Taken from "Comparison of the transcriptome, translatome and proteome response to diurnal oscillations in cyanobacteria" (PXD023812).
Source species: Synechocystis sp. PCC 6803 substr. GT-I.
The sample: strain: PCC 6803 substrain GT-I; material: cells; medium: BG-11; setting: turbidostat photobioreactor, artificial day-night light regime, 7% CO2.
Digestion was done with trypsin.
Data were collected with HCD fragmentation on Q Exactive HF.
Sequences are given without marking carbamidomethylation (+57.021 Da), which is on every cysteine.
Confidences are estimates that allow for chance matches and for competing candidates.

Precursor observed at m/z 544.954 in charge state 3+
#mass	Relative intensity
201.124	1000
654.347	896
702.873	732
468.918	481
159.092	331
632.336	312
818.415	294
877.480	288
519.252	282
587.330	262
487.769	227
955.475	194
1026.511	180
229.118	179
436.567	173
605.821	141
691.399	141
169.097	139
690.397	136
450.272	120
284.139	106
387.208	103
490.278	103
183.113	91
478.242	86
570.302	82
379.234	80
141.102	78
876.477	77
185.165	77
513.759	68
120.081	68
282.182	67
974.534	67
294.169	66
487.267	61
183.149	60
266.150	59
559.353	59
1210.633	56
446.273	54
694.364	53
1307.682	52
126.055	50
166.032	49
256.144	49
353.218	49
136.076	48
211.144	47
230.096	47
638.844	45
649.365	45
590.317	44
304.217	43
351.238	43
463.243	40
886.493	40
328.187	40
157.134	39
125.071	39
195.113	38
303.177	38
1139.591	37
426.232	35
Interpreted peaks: 303.177 [y2], 519.252 [y4], 632.336 [y5], 818.415 [y6], 955.475 [y7], 478.242 [y7 2+], 1026.511 [y8], 513.759 [y8 2+], 1139.591 [y9], 570.302 [y9 2+], 1210.633 [y10], 605.821 [y10 2+], 1307.682 [y11], 654.347 [y11 2+], 436.567 [y11 3+], 702.873 [y12 2+], 468.918 [y12 3+], 229.118 [b2], 694.364 [y12-NH3 2+], 201.124 [a2], 141.102 [internal PA-CO], 169.097 [internal PA], 183.149 [internal LP-CO], 195.113 [internal PP], 211.144 [internal LP], 266.150 [internal PPA], 282.182 [internal PAI], 353.218 [internal PAIA], 379.234 [internal LPPA], 450.272 [internal PPAIA], 490.278 [internal PAIAH], 587.330 [internal PPAIAH], 159.092 [immonium W]
ID: DLPPAIAHWLSERQ
How sure: confident, 99%
PTMs: none
Explained intensity: 75%
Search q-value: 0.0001
Protein's organism: Synechocystis sp.
Precursor neutral mass: 1631.840 Da
Stretches of unproven order: D1-L2, S11-E12, R13-Q14